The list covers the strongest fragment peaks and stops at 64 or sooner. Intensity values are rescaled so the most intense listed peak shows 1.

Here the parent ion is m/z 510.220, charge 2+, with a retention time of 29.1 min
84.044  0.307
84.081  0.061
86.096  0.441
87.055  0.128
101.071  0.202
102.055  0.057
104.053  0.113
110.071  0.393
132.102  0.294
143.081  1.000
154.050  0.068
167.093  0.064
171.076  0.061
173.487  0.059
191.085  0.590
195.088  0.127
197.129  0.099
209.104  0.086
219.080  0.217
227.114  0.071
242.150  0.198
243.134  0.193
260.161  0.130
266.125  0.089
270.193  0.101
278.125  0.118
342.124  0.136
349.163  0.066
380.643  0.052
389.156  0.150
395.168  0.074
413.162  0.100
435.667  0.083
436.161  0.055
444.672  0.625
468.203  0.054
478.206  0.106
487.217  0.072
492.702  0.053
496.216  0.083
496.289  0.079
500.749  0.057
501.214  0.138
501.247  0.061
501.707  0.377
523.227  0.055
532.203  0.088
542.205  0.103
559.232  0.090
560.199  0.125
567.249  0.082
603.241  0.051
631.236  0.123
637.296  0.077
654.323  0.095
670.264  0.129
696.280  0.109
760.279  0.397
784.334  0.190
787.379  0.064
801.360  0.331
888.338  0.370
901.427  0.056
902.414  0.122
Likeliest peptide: SMM[Oxidation]GHAEQL
Estimated probability: 99%
PTMs: oxidation on M3 | Elemental formula: C40H66N12O15S2 | Calculated mass: 1018.4212 Da | Backbone bonds with an ion: 6 of 8 | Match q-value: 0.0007 | Organism: Homo sapiens | Measured neutral mass: 1018.425 Da | Order taken from the database: S1-M2, G4-H5
Fragment matches: 444.672 = b8^2; 191.085 = a2; 86.096 = imm L/I; 760.279 = b7; 110.071 = imm H; 501.707 = precursor-NH3^2; 888.338 = b8; 801.360 = y7; 84.044 = imm E-H2O; 132.102 = y1; 219.080 = b2; 101.071 = imm Q; 242.150 = y2-H2O; 243.134 = y2-NH3; 784.334 = y7-NH3; 501.214 = precursor-H2O^2; 342.124 = internal M[Oxidation]GH; 260.161 = y2; 195.088 = internal GH; 560.199 = b5; 631.236 = b6; 104.053 = imm M; 696.280 = b7-CH4SO; 413.162 = internal M[Oxidation]GHA; 654.323 = y6; 266.125 = internal GHA; 532.203 = a5; 209.104 = internal HA; 435.667 = b8-H2O^2; 637.296 = y6-NH3; 395.168 = internal GHAE; 167.093 = internal GH-CO; 102.055 = imm E; 436.161 = b8-NH3^2; 380.643 = b7^2; 603.241 = a6

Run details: The material is from Homo sapiens. Enzyme field: none; sample not digested. The instrument was Orbitrap Fusion, and the fragmentation method was HCD.